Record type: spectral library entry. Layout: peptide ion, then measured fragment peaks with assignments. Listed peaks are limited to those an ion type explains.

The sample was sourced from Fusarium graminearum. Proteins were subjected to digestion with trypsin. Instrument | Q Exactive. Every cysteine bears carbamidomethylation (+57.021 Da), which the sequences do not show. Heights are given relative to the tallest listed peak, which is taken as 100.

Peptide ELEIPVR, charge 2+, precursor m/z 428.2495
(70.066,6) (imm. P)
(72.082,7) (imm. V)
(84.045,7) (imm. E-H2O)
(86.097,100) (imm. L/I)
(102.056,29) (a1+)
(169.134,4) (int(PV-CO))
(175.119,24) (y1+)
(197.129,49) (int(PV))
(215.140,43) (a2+)
(225.124,19) (b2-H2O+)
(243.135,7) (b2+)
(257.162,2) (y2-NH3+)
(274.189,4) (y2+)
(353.231,5) (y3-H2O+)
(354.167,9) (b3-H2O+)
(354.214,10) (y3-NH3+)
(371.241,88) (y3+)
(484.325,20) (y4+)
(595.354,6) (y5-H2O+)
(613.369,24) (y5+)
Probability: 0.99

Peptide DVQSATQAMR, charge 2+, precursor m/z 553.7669
(84.045,23) (imm. Q-NH3)
(88.040,5) (a1+)
(101.072,44) (imm. Q)
(104.053,4) (imm. M)
(158.092,3) (y1-NH3+)
(173.093,3) (int(AT))
(175.120,23) (y1+)
(187.108,100) (a2+)
(198.088,9) (int(QS-H2O))
(215.103,22) (b2+)
(216.099,5) (int(QS))
(228.135,3) (int(VQ))
(230.114,3) (int(TQ))
(301.150,3) (int(ATQ))
(306.160,8) (y2+)
(325.152,3) (b3-H2O+)
(343.161,8) (b3+)
(360.171,3) (y3-NH3+)
(377.198,15) (y3+)
(412.186,4) (b4-H2O+)
(430.197,3) (b4+)
(437.715,32) (y8-H2O++)
(488.231,4) (y4-NH3+)
(505.256,13) (y4+)
(589.280,3) (y5-NH3+)
(606.305,29) (y5+)
(677.343,30) (y6+)
(746.364,7) (y7-H2O+)
(764.374,71) (y7+)
(874.419,6) (y8-H2O+)
(875.410,15) (y8-NH3+)
(892.434,37) (y8+)
Probability: 0.99

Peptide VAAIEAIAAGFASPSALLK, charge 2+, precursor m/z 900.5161
(147.113,7) (y1+)
(157.134,8) (int(AI-CO))
(171.113,19) (b2+)
(185.129,10) (int(AI))
(242.150,46) (b3+)
(243.133,8) (int(IE))
(256.130,10) (int(ASP))
(256.166,8) (int(AAI))
(260.196,7) (y2+)
(272.125,8) (int(SPS))
(313.187,8) (int(IAAG))
(314.172,20) (int(AIE))
(327.239,12) (a4+)
(343.162,17) (int(ASPS))
(355.233,10) (b4+)
(369.213,15) (int(PSAL))
(373.280,8) (y3+)
(385.208,36) (int(AAIE))
(482.297,14) (int(PSALL))
(484.277,12) (b5+)
(537.304,8) (b6-H2O+)
(555.314,51) (b6+)
(628.405,65) (y6+)
(668.400,10) (b7+)
(715.435,38) (y7+)
(739.436,12) (b8+)
(786.472,31) (y8+)
(933.543,19) (y9+)
(990.566,100) (y10+)
(1061.605,65) (y11+)
(1132.640,90) (y12+)
(1245.724,27) (y13+)
(1316.753,22) (y14+)
(1445.813,15) (y15+)
Probability: 0.99

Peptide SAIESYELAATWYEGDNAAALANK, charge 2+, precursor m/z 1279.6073
(185.129,13) (int(AI))
(243.135,11) (int(IE))
(244.129,11) (y2-NH3+)
(261.156,37) (y2+)
(272.161,27) (b3+)
(293.113,21) (int(YE))
(332.194,63) (y3+)
(362.136,15) (int(ESY-H2O))
(380.145,25) (int(ESY))
(383.192,21) (b4-H2O+)
(401.204,26) (b4+)
(445.278,55) (y4+)
(470.226,25) (b5-H2O+)
(488.238,13) (b5+)
(493.231,12) (int(IESY))
(509.188,12) (int(ESYE))
(516.317,59) (y5+)
(587.355,44) (y6+)
(633.291,47) (b6-H2O+)
(658.392,11) (y7+)
(762.331,51) (b7-H2O+)
(772.433,51) (y8+)
(780.343,52) (b7+)
(875.419,19) (b8-H2O+)
(893.429,23) (b8+)
(944.482,80) (y10+)
(946.462,27) (b9-H2O+)
(964.464,30) (b9+)
(1073.528,63) (y11+)
(1118.535,13) (b11-H2O+)
(1236.598,100) (y12+)
(1422.662,77) (y13+)
(1523.716,97) (y14+)
(1594.753,81) (y15+)
(1665.794,75) (y16+)
(1778.870,23) (y17+)
(1907.901,11) (y18+)
Probability: 0.99

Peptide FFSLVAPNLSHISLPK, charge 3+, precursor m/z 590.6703
(129.102,21) (y1-H2O+)
(147.113,20) (y1+)
(226.156,14) (y2-H2O+)
(244.167,48) (y2+)
(267.150,100) (a2+)
(295.144,26) (b2+)
(300.193,43) (int(SLV))
(364.166,23) (b3-H2O+)
(371.229,11) (int(SLVA))
(382.177,15) (b3+)
(444.284,12) (y4+)
(504.794,8) (y9++)
(553.322,43) (y10++)
(553.826,45) (y10++ isotope)
(588.844,15) (y11++)
(662.365,13) (int(PNLSHI))
(694.421,18) (y6+)
(781.462,21) (y7+)
(894.540,12) (y8+)
(1008.586,12) (y9+)
(1105.639,45) (y10+)
(1176.675,13) (y11+)
(1275.748,9) (y12+)
Probability: 0.99